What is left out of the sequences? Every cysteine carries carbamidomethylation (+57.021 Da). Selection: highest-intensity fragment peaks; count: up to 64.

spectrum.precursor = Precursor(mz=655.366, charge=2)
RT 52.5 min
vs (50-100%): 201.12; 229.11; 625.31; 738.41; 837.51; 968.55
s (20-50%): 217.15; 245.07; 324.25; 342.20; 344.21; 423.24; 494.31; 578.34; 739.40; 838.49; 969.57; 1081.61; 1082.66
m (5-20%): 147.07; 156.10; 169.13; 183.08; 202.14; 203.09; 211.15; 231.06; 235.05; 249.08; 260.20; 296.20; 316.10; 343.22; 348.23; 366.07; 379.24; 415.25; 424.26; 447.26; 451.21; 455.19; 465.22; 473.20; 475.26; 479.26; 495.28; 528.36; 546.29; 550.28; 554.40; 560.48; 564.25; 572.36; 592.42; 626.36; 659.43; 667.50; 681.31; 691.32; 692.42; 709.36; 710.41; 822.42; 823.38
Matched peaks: y1 at 147.07; y2 at 260.20; y3 at 423.24; y4 at 494.31; y5 at 625.31; y6 at 738.41; y7 at 837.51; y8 at 968.55; y9 at 1081.61; b2 at 229.11; b3 at 342.20; b4 at 473.20; b5 at 572.36; b2-H2O at 211.15; b3-H2O at 324.25; b4-H2O at 455.19; b5-H2O at 554.40; b6-H2O at 667.50; a2 at 201.12; y3 13C at 424.26; y4 13C at 495.28; y5 13C at 626.36; y6 13C at 739.40; y7 13C at 838.49; y8 13C at 969.57; y9 13C at 1082.66
Best candidate: EVIMVLMAYIK (very high)
Modifications: none; Elemental formula: C61H104N12O15S2; Monoisotopic mass: 1308.7186 Da; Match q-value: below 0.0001; Measured neutral mass: 1308.717 Da; Residues whose order the peaks leave open: E1-V2

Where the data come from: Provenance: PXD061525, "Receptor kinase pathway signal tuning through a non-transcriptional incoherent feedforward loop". Organism(s): Arabidopsis thaliana. The proteins had been digested by trypsin. The mass spectrometer was Orbitrap Fusion. MS2 resolution: low (0.5 m/z tolerance).